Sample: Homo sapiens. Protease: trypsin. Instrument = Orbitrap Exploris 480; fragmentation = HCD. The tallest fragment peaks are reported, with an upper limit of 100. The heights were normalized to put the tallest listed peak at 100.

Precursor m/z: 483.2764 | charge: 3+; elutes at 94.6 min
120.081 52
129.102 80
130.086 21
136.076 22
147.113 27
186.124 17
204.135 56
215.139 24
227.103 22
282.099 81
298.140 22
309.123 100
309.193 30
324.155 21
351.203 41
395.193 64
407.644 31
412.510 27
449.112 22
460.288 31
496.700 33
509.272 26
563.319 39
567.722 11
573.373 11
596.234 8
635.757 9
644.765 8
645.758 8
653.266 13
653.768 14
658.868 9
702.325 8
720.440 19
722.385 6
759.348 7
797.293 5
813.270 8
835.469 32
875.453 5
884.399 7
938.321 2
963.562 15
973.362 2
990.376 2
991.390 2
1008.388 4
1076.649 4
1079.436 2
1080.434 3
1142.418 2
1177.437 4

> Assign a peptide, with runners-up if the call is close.
1) IEEIKDFLLTAR (very strong, 99%)

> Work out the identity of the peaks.
120.08 = F immonium; 835.47 = y7; 460.29 = y4; 215.14 = a2; 720.44 = y6; 963.56 = y8; 573.37 = y5; 658.87 = y11-H2O^2; 875.45 = b7; 1076.65 = y9

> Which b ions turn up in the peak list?
b7.

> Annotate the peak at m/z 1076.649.
m/z 1076.649: y9, the last 9 residues (IKDFLLTAR), charge 1+.

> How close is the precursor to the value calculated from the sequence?
The m/z should be 483.2767 in theory, so the error is -0.6 ppm.